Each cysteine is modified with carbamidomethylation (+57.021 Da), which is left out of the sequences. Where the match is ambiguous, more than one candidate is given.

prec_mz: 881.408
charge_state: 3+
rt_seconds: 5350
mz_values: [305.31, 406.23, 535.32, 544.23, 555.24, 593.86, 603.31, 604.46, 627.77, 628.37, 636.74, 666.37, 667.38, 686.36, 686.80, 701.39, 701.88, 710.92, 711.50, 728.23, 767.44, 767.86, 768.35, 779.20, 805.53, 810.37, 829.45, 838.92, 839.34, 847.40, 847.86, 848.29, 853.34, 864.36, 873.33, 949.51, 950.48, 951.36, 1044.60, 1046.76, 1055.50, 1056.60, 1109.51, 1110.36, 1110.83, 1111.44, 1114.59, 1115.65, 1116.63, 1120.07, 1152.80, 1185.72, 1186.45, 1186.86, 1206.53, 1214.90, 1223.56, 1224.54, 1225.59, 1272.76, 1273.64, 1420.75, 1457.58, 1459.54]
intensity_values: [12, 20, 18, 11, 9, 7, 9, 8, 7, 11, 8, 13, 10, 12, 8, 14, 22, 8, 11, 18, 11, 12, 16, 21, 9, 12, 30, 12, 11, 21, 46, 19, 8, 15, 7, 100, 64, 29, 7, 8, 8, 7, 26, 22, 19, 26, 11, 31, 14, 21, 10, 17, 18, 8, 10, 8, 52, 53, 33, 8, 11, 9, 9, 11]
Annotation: y3 (305.31); y4 (406.23); y5 (535.32); y9++ (555.24); b13-H2O++ (627.77); b13++ (636.74); y6 (666.37); b14-H2O++ (701.39); b15++ (767.86); b16++ (847.86); y8 (949.51); y8 M+1 (950.48); y9 (1109.51); y9 M+1 (1110.36); b11 (1114.59); b12 (1185.72); y10-NH3 (1206.53); y10 (1223.56); b13 (1272.76); y12 (1457.58)
Best candidate: VVSQSEGKDLAASFNCPWMETSAK - fairly high
Mods: only the fixed ones; Share of listed intensity explained: 42%; Backbone bonds with an ion: 10 of 23; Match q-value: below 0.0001; Protein: Uncharacterized protein (AB1Y20_005137, A0AB34J6E0); Protein positions: 125-148; Observed mass: 2641.202 Da

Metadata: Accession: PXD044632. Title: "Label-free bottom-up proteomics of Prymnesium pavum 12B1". Derived from Prymnesium parvum. Conditions of this sample: strain: 12B1; material: lyophilized cell pellet; extract: tryptic peptides (urea/SDS lysate). The proteins were cleaved with trypsin. MS instrument: Orbitrap Fusion | fragmentation: CID. Expect fragment mass errors of up to 0.5 m/z.